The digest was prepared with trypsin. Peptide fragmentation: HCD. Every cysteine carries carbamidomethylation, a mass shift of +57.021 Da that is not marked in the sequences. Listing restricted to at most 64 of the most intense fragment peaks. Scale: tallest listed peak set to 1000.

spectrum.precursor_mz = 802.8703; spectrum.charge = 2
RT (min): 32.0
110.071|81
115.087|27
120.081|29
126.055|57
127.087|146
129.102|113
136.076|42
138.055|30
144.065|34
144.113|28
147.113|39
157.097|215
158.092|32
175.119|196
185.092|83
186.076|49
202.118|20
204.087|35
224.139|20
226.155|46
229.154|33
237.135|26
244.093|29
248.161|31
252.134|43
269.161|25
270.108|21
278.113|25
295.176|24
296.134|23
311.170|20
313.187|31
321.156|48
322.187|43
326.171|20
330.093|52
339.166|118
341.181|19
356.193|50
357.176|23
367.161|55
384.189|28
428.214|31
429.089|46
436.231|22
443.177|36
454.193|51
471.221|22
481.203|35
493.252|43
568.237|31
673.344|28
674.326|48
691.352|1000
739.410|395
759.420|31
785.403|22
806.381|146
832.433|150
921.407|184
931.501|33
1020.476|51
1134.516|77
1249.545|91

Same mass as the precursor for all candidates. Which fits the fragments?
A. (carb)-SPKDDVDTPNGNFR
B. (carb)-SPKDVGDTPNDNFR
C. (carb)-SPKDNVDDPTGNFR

Answer: C

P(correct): 0.98
Fragment matches:
ion	m/z
immonium F	120.08
y1-17	158.09
y1	175.12
int. PK	226.16
y2	322.19
b3-17	339.17
int. PKD	341.18
b3	356.19
y3	436.23
b4-17	454.19
b4	471.22
y4	493.25
b5-17	568.24
y6-18	673.34
y6-17	674.33
y6	691.35
y7	806.38
y8	921.41
y9	1020.48
y10	1134.52
y11	1249.55